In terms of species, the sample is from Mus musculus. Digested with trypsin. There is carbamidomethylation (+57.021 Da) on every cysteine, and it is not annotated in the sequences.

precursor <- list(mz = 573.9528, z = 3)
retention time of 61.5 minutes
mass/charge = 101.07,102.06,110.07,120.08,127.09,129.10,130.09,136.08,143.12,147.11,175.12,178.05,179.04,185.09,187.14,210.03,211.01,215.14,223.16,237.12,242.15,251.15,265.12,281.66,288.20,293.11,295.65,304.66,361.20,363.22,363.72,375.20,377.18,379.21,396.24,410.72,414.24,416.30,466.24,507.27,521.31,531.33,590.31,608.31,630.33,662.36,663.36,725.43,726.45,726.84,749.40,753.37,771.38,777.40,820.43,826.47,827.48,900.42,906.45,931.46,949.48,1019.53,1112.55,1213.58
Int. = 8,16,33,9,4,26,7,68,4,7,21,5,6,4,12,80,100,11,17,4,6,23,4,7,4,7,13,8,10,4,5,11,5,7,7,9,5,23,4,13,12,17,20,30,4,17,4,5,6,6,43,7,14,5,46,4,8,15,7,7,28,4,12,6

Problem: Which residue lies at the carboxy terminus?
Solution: R (arginine).

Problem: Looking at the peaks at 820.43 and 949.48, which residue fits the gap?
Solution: The gap comes to 129.05. The residue that fits is glutamate (E), residue mass 129.04.

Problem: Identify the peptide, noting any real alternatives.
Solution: HLQQTYEASMDKLR
Match confidence: firm

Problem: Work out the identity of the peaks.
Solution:
imm Q: 101.07
imm E: 102.06
imm H: 110.07
imm Y: 136.08
y_1: 175.12
a_2: 223.16
TY-CO internal: 237.12
LQ internal: 242.15
b_2: 251.15
TY internal: 265.12
y_2: 288.20
YE internal: 293.11
b_5-H2O++: 295.65
b_5++: 304.66
b_3-H2O: 361.20
y_6++: 375.20
b_6-H2O++: 377.18
b_3: 379.21
y_7++: 410.72
y_3: 416.30
y_8-H2O++: 466.24
b_4: 507.27
y_4: 531.33
b_5-H2O: 590.31
b_5: 608.31
y_5: 662.36
y_12-NH3++: 726.84
y_6: 749.40
b_6-H2O: 753.37
b_6: 771.38
y_7: 820.43
b_7: 900.42
y_8-H2O: 931.46
y_8: 949.48
y_10: 1213.58

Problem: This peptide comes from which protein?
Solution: Myocardial zonula adherens protein (Myzap, Q3UIJ9), residues 194 to 207.